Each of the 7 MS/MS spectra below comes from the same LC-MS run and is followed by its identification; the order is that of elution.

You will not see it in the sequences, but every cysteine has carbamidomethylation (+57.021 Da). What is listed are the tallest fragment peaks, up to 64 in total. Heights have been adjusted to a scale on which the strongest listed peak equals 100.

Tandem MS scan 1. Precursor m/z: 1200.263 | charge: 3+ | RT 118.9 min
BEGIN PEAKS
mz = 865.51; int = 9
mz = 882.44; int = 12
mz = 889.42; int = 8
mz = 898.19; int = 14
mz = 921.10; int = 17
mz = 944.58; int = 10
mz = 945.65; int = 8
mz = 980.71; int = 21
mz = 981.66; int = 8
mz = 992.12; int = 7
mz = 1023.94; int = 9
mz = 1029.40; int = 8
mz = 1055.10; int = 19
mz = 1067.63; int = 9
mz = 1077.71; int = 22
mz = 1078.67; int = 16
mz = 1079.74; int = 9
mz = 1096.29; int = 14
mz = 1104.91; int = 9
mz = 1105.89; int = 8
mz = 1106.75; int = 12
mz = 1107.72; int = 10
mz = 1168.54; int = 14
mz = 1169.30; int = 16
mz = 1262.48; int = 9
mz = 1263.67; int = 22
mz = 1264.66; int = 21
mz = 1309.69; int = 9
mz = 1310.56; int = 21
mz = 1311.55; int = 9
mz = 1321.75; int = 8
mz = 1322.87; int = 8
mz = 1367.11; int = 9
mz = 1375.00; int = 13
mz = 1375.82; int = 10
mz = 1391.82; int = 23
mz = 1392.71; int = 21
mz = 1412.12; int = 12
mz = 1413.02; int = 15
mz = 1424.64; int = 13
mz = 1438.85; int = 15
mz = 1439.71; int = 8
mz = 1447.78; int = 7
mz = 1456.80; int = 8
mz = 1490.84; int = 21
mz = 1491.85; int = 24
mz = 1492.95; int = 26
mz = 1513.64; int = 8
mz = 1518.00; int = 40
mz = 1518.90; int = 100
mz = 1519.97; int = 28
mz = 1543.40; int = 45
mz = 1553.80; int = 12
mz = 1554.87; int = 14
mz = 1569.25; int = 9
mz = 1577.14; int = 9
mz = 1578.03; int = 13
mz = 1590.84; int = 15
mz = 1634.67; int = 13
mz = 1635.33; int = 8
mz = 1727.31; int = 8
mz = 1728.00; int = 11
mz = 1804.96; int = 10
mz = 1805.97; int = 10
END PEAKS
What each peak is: {"y10": 1077.71, "y11": 1263.67, "y12": 1391.82, "y13": 1490.84, "y16": 1804.96, "y18 2+": 1023.94, "y23 2+": 1310.56, "y24 2+": 1367.11, "b9": 980.71, "b10": 1067.63, "b12": 1309.69, "b13": 1438.85, "b14": 1553.80, "b16 2+": 898.19, "b19 2+": 1055.10, "b20 2+": 1104.91, "b25 2+": 1412.12, "b31 2+": 1727.31, "b9 isotope": 981.66, "y10 isotope": 1078.67, "y11 isotope": 1264.66, "y12 isotope": 1392.71, "b13 isotope": 1439.71, "b14 isotope": 1554.87, "y16 isotope": 1805.97}
Best match: VTNSITHNISQNEDKISQVVQWSNVAMEIADK
ID confidence: 90%

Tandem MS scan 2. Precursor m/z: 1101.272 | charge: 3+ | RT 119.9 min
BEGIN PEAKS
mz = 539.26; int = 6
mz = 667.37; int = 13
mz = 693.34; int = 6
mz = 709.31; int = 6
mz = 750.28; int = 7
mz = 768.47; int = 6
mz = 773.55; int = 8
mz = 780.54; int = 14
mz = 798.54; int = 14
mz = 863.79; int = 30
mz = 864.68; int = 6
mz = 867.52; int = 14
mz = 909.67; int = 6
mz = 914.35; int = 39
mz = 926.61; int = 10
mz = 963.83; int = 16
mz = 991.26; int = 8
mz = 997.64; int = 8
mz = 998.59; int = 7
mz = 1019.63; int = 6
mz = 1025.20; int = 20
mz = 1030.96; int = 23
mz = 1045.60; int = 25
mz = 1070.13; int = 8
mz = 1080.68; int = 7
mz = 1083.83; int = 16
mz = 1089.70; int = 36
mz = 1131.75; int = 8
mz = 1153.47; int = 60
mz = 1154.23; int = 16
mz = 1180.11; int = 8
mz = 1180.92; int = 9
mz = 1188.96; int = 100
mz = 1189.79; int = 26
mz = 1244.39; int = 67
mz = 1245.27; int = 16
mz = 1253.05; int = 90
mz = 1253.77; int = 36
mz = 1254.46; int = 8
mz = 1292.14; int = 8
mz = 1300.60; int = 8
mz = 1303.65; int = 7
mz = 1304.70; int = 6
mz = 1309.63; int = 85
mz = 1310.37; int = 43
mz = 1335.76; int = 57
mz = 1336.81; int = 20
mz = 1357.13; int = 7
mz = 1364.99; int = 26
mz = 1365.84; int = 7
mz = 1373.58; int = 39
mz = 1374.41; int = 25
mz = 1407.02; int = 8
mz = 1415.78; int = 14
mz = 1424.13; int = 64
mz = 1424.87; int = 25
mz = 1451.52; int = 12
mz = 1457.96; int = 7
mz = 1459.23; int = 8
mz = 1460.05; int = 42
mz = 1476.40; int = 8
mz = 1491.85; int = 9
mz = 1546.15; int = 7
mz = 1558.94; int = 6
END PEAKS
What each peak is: {"y7": 773.55, "y10": 1131.75, "y12": 1303.65, "y16 2+": 863.79, "y17 2+": 914.35, "y18 2+": 963.83, "y21 2+": 1153.47, "y22 2+": 1188.96, "y23 2+": 1253.05, "y24 2+": 1309.63, "y25 2+": 1373.58, "y26 2+": 1424.13, "y27 2+": 1459.23, "y29 3+": 1030.96, "b8": 798.54, "b9": 926.61, "b10": 997.64, "b6-H2O": 539.26, "b7-H2O": 667.37, "b11-H2O": 1080.68, "b15-H2O": 1558.94, "b20-H2O 2+": 1019.63, "y12 isotope": 1304.70}
Best match: VLTAATQLQATDYVTPIVLGDETKVQSLAQK
ID confidence: 90%

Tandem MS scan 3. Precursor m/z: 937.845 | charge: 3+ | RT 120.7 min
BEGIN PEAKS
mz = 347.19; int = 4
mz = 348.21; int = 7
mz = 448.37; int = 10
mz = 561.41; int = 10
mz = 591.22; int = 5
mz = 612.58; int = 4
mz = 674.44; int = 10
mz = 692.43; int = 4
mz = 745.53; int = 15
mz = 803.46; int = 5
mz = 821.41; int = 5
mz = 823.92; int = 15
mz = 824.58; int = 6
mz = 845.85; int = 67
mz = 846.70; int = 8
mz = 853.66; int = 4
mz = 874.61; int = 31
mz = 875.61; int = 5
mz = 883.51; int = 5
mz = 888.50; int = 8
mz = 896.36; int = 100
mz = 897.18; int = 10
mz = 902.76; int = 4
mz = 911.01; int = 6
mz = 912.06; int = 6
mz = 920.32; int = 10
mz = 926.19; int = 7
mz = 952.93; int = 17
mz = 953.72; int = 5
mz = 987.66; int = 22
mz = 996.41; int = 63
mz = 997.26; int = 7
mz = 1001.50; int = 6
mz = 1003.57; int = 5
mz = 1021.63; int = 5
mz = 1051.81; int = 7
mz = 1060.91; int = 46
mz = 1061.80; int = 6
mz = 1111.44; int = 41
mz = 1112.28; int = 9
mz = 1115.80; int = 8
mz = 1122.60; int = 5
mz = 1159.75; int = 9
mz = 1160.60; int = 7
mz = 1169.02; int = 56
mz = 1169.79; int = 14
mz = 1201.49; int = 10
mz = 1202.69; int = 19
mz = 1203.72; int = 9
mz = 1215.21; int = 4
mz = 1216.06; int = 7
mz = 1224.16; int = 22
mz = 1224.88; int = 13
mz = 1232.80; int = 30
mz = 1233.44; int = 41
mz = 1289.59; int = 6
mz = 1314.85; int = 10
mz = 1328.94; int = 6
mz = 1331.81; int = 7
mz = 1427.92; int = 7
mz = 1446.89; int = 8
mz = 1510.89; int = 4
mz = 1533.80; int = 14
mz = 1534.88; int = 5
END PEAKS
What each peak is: {"y3": 347.19, "y8": 883.51, "y15 2+": 845.85, "y16 2+": 896.36, "y17 2+": 952.93, "y19 2+": 1060.91, "y20 2+": 1111.44, "y21 2+": 1169.02, "y22 2+": 1232.80, "b3": 348.21, "b5": 591.22, "b6": 692.43, "b7": 821.41, "b9": 1021.63, "b10": 1122.60, "b12 2+": 674.44, "b22 2+": 1233.44, "y13-H2O": 1446.89, "y19-H2O 2+": 1051.81, "y21-H2O 2+": 1159.75, "b7-H2O": 803.46, "b9-H2O": 1003.57, "b11-H2O": 1201.49, "a4": 448.37, "y18 2+ or y9": 996.41}
Best match: M[+15.9949]SIQDTESITPQQLINIRPVIASIK
ID confidence: 99%

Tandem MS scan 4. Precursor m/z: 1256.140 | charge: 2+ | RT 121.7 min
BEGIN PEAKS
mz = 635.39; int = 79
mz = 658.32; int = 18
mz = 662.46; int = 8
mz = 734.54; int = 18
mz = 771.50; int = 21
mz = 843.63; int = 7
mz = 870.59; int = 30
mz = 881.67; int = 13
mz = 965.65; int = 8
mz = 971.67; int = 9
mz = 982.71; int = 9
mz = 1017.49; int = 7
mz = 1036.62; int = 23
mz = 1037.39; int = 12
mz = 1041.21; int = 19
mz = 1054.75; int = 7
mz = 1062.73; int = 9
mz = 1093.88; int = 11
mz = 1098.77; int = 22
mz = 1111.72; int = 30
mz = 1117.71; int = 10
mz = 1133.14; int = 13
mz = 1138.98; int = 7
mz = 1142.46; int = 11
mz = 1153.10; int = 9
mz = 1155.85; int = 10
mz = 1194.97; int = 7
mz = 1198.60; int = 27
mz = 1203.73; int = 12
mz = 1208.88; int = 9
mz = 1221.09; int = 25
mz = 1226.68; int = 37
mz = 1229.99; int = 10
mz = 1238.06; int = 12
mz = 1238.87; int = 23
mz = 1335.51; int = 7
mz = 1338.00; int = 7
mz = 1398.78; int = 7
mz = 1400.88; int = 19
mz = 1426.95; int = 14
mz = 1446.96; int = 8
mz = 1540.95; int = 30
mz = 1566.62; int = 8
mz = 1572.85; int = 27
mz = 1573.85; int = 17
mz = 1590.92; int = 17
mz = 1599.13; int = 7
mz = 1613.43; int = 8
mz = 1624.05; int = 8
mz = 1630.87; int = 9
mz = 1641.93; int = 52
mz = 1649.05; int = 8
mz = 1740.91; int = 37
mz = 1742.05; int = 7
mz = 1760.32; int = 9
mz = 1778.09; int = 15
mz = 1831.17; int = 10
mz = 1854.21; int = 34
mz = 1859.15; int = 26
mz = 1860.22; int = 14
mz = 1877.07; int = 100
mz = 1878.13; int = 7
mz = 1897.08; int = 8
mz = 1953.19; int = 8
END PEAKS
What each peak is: {"y5": 635.39, "y6": 734.54, "y7": 881.67, "y8": 982.71, "y9": 1111.72, "y10": 1226.68, "y12": 1426.95, "y13": 1540.95, "y14": 1641.93, "y15": 1740.91, "y16": 1854.21, "y17": 1953.19, "y18 2+": 1041.21, "y19 2+": 1098.77, "y20 2+": 1142.46, "b6": 658.32, "b7": 771.50, "b8": 870.59, "b9": 971.67, "b13": 1400.88, "b15": 1630.87, "b16": 1778.09, "b17": 1877.07, "y8-NH3": 965.65, "y14-H2O": 1624.05, "b17-H2O": 1859.15, "y15 isotope": 1742.05, "b17-H2O isotope": 1860.22, "b17 isotope": 1878.13}
Best match: DLSDKVIVTNSIDETFVPYVEK
ID confidence: 90%

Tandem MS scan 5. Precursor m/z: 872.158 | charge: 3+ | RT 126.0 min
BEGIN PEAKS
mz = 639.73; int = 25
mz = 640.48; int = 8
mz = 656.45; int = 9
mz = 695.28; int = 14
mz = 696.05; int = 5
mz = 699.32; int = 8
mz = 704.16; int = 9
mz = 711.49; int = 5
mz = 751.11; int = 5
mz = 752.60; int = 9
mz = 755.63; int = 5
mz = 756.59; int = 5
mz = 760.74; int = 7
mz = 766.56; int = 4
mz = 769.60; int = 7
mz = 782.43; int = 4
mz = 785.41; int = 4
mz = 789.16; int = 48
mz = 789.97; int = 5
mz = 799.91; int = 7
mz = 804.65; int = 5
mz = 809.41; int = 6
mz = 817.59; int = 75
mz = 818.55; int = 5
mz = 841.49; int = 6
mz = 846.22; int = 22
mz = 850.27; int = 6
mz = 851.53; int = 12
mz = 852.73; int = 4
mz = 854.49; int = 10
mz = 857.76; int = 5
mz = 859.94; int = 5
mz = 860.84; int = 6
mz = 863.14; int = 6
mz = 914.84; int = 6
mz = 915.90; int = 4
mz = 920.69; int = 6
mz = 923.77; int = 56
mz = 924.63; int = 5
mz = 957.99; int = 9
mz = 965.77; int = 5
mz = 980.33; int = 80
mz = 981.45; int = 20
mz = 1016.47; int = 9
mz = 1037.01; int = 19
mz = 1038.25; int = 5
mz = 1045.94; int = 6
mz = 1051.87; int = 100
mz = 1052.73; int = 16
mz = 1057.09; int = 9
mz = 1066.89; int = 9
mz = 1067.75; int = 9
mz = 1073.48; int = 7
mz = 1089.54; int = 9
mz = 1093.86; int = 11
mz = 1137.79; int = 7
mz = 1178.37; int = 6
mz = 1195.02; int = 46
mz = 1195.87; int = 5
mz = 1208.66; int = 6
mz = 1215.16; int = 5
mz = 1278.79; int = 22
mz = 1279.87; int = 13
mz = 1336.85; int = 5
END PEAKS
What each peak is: {"y7": 782.43, "y12": 1278.79, "y12 2+": 639.73, "y13 2+": 704.16, "y15 2+": 817.59, "y17 2+": 923.77, "y18 2+": 980.33, "y19 2+": 1037.01, "y20 2+": 1093.86, "y22 2+": 1195.02, "b6": 656.45, "b7": 769.60, "b11": 1208.66, "b12": 1336.85, "y9-H2O": 920.69, "b8-NH3": 851.53, "b8-NH3 isotope": 852.73, "y12 isotope": 1279.87}
Best match: LLDSNLLVINIQPNEGVSLHLNAK
ID confidence: 99%

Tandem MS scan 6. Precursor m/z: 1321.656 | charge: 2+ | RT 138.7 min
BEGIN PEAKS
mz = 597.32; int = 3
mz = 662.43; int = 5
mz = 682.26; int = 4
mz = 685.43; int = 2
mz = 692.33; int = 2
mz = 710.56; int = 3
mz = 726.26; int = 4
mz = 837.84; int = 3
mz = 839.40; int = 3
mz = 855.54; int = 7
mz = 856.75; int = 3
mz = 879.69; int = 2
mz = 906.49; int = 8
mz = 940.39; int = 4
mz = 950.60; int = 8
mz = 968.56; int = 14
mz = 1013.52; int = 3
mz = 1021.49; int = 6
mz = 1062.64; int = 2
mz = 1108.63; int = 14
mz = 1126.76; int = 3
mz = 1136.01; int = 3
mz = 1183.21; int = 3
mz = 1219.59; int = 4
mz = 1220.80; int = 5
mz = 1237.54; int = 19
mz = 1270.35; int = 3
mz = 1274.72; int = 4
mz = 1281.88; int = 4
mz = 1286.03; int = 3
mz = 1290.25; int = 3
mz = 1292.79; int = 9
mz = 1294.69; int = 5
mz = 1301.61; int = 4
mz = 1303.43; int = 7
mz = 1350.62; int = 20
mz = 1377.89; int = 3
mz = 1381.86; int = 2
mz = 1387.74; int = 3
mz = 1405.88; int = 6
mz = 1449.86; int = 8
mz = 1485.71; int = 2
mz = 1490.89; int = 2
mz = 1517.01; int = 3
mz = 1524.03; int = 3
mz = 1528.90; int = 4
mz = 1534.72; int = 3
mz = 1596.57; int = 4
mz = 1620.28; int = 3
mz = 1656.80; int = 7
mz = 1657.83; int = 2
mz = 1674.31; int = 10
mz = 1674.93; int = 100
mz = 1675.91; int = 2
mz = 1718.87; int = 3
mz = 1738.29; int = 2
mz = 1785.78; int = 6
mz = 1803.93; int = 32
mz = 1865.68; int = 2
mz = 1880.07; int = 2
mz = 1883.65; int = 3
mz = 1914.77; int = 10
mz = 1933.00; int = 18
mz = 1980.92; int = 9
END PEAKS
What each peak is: {"y5": 662.43, "y7": 906.49, "y8": 1021.49, "y9": 1108.63, "y10": 1237.54, "y11": 1350.62, "y12": 1449.86, "y14": 1674.93, "y15": 1803.93, "y16": 1933.00, "b6": 597.32, "b7": 710.56, "b8": 839.40, "b9": 968.56, "b12": 1292.79, "b13": 1405.88, "b14": 1534.72, "b18": 1980.92, "y10-H2O": 1219.59, "y14-H2O": 1656.80, "y15-H2O": 1785.78, "y16-H2O": 1914.77, "b9-H2O": 950.60, "b12-H2O": 1274.72, "b13-H2O": 1387.74, "b14-H2O": 1517.01, "b16-H2O": 1718.87, "a13": 1377.89, "y14 isotope": 1675.91}
Best match: LPSVSLLEEPQVIESDEDWITDK
ID confidence: 99%

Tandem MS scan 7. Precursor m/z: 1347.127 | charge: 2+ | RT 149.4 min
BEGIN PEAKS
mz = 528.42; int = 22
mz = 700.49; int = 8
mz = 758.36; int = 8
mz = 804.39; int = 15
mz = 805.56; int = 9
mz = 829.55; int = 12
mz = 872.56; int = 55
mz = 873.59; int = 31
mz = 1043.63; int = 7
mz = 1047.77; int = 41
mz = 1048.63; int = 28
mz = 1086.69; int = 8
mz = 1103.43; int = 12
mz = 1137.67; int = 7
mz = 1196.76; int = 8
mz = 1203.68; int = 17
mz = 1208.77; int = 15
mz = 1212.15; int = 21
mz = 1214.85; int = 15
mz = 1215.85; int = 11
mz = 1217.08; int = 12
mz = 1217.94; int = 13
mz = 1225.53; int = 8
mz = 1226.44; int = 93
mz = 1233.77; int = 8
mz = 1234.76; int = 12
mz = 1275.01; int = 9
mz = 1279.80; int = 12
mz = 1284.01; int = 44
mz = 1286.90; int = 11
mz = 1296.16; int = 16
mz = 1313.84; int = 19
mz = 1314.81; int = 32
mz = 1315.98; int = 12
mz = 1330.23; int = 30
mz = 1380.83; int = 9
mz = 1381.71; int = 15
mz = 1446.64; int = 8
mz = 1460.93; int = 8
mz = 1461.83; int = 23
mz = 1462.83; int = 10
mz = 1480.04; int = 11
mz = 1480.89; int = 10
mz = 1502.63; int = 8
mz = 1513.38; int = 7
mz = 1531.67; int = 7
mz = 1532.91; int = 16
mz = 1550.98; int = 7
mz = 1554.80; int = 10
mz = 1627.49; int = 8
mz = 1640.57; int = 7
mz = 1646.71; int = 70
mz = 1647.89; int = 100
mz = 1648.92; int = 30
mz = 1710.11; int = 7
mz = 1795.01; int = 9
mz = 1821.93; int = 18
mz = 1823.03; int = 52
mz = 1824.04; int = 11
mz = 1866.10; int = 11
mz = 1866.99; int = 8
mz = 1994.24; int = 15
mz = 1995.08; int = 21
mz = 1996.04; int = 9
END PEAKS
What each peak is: {"y4": 528.42, "y6": 700.49, "y7": 829.55, "y9": 1047.77, "y11": 1233.77, "y12": 1380.83, "y13": 1480.04, "y14 2+": 804.39, "y16": 1821.93, "b7": 872.56, "b9": 1086.69, "b10": 1214.85, "b11": 1313.84, "b12": 1460.93, "b13": 1531.67, "b14": 1646.71, "b17": 1994.24, "y13-H2O": 1461.83, "b10-H2O": 1196.76, "b7 isotope": 873.59, "y9 isotope": 1048.63, "b10 isotope": 1215.85, "y13-H2O isotope": 1462.83, "y13 isotope": 1480.89, "b17 isotope": 1995.08}
Best match: REDAVWDLTQVFADFAEGDFHPK
ID confidence: 90%

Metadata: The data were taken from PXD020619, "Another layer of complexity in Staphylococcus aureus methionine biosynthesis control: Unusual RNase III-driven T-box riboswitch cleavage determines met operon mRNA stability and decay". Organism of origin: Staphylococcus aureus subsp. aureus str. Newman. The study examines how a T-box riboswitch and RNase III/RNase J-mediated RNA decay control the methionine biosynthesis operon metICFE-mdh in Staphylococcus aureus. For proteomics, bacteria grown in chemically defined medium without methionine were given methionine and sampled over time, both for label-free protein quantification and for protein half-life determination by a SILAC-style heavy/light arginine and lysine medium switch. Recorded for this sample: strain: Newman; material: cells; medium: chemically defined medium without methionine; treatment: methionine addition after methionine deprivation; dose: 10 mM methionine; time: 240 min after methionine addition; method: Orbitrap Elite, label-free. Proteolytic enzyme: trypsin. Fragmentation: CID. Low-resolution MS/MS; allow 0.5 m/z on fragment masses.